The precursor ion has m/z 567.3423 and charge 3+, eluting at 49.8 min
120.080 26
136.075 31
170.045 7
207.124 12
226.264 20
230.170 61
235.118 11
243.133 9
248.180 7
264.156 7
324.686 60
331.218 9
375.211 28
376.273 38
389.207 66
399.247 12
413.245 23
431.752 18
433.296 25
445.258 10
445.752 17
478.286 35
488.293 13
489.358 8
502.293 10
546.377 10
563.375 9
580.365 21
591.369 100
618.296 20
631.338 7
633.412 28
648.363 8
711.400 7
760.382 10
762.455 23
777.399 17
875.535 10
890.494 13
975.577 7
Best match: (tmt)-TFIPHLESLGK(tmt) - very strong
PTMs: a TMT 6/10/11-plex tag on the N-terminus and a TMT 6/10/11-plex tag on K11 | Elemental formula: C74[13C]8H132N16[15N]2O20 | Error: -1.4 ppm | Explained intensity: 47% | Bonds covered: 9 of 10 | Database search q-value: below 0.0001 | Observed mass: 1699.005 Da | Residues whose order the peaks leave open: P4-H5
Ions assigned: 376.273 (y(1) +K(tmt)), 433.296 (y(2) +G), 546.377 (y(3) +L), 633.412 (y(4) +S), 762.455 (y(5) +E), 875.535 (y(6) +L), 331.218 (b(1) +(tmt)-T), 478.286 (b(2) +F), 591.369 (b(3) +I), 413.245 (b(5)++ +PH), 563.375 (a(3)), 120.080 (immonium F), 230.170 (cleaved tag)

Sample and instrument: organism=Homo sapiens. Peptides were produced with trypsin as the protease. Instrument: Orbitrap Fusion, HCD.